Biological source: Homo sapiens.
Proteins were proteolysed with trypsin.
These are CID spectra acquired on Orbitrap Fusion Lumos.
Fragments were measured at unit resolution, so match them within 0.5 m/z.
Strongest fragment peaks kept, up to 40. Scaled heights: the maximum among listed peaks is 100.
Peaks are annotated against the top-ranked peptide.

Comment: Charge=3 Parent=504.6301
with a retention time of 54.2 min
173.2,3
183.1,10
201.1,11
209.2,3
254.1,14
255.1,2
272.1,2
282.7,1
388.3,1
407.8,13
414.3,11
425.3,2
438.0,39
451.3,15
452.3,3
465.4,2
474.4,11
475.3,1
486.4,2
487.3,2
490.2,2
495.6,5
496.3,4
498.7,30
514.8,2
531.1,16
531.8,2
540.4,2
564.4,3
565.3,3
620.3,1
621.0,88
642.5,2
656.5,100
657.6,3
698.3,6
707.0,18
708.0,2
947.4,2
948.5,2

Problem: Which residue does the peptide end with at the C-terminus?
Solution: Lysine, symbol K.

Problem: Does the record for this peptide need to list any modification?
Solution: Yes. What should be reported: a TMTpro tag on K11.

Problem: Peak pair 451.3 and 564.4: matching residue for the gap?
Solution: The gap amounts to 113.1; the matching residue is leucine or isoleucine (L/I) at residue mass 113.1.

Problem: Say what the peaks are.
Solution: 451.3 is y1 | 564.4 is y2 | 407.8 is y4^2 | 621.0 is y8^2 | 414.3 is y8^3 | 656.5 is y9^2 | 438.0 is y9^3 | 707.0 is y10^2 | 201.1 is b2 | 272.1 is b3 | 698.3 is b7 | 531.1 is b10^2 | 183.1 is b2-H2O | 254.1 is b3-H2O | 173.2 is a2 | 498.7 is parent-H2O^3 | 452.3 is y1 M+1

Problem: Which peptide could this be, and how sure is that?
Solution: VTAPDVDLHLK(tmtpro)
Confidence: high
Next best: none found

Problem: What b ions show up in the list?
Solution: b2, b3, b7 and b10.